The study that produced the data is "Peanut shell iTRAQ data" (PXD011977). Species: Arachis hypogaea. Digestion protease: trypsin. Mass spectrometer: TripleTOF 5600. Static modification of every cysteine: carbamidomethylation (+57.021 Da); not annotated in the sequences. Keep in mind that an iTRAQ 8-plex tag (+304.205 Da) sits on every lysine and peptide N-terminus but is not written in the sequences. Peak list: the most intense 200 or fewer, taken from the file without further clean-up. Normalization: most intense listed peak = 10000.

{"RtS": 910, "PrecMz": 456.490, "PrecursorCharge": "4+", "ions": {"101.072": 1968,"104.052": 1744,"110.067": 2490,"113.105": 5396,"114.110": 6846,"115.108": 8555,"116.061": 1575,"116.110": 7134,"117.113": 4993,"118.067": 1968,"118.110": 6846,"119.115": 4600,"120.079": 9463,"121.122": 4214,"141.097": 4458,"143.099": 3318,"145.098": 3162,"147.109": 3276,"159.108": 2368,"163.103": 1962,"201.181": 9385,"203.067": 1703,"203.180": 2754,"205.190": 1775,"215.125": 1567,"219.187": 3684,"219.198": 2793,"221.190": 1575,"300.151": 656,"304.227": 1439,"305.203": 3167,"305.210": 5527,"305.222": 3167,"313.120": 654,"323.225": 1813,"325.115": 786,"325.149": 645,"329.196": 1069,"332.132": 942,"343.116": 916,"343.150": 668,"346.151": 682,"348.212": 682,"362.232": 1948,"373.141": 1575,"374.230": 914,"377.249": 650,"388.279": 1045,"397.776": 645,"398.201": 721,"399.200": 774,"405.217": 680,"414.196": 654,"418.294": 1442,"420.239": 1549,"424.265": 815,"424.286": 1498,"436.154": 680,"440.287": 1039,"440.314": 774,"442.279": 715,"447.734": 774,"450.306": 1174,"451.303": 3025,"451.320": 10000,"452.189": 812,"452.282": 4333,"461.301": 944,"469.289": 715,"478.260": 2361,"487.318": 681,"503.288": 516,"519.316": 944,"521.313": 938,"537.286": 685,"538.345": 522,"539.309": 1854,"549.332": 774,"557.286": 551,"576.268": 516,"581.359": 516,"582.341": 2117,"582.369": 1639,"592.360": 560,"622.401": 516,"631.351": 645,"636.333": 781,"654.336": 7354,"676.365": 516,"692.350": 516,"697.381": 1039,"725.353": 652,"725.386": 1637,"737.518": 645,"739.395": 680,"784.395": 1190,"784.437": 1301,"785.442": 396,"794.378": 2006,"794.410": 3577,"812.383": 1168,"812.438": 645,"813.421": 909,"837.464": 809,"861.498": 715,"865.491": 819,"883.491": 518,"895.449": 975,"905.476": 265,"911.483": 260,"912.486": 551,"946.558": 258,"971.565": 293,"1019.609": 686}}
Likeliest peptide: FSDASVQSDMK
Match confidence: 99%
Other candidates: none
Mods: only the fixed ones; Intensity explained: 41%; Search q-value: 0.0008; Protein: Heat shock cognate 70 kDa protein (Ahy_B03g068396, A0A445A9Y6); Precursor neutral mass: 1821.931 Da
Ion assignments:
| m/z | ion |
|---|---|
| 101.072 | immonium Q |
| 104.052 | immonium M |
| 113.105 | reporter ion |
| 114.110 | reporter ion |
| 115.108 | reporter ion |
| 116.110 | reporter ion |
| 117.113 | reporter ion |
| 118.110 | reporter ion |
| 119.115 | reporter ion |
| 121.122 | reporter ion |
| 424.286 | a1 |
| 447.734 | y5-18(2+) |
| 451.320 | y1 |
| 452.282 | b1 |
| 521.313 | b2-18 |
| 539.309 | b2 |
| 582.369 | y2 |
| 636.333 | b3-18 |
| 654.336 | b3 |
| 697.381 | y3 |
| 725.386 | b4 |
| 794.410 | b5-18 |
| 883.491 | a6 |
| 895.449 | y5-17 |
| 911.483 | b6 |
| 912.486 | y5 |